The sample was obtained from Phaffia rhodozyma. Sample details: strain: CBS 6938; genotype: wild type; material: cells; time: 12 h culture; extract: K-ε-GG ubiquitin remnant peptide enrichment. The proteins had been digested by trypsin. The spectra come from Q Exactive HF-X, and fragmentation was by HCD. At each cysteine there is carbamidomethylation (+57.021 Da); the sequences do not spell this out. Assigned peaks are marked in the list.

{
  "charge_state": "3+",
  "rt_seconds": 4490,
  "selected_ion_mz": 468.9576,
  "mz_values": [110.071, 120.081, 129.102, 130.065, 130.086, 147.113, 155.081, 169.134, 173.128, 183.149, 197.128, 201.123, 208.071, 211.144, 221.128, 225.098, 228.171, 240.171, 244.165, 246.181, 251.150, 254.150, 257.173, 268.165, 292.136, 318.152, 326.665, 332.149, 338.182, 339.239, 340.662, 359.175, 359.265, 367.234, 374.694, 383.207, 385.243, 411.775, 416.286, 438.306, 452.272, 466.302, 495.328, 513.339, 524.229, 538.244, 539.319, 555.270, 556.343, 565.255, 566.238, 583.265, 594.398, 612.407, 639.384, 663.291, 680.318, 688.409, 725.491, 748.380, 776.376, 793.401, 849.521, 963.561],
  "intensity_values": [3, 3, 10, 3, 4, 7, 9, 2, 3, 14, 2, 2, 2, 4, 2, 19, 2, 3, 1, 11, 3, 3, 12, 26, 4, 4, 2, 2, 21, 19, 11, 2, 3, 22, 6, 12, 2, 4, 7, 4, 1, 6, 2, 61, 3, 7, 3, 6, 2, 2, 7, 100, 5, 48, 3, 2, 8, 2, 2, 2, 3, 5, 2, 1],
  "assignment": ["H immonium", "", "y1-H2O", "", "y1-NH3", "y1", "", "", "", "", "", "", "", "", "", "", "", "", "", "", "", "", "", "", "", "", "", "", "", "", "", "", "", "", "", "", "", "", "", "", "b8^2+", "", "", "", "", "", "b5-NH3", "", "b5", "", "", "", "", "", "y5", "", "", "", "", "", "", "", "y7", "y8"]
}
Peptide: KITVNPLHLLEK (prob. 0.90)
Theoretical neutral mass: 1403.8500 Da
Mass error: +0.7 ppm
Matched intensity: 7%
Bond coverage: 5 of 11
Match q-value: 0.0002
Protein match: C-1-tetrahydrofolate synthase, cytoplasmic (A0A0F7SN47)
Organism: Phaffia rhodozyma
Observed mass: 1403.851 Da
Stretches of unproven order: K1-V4, P6-L7, L9-E11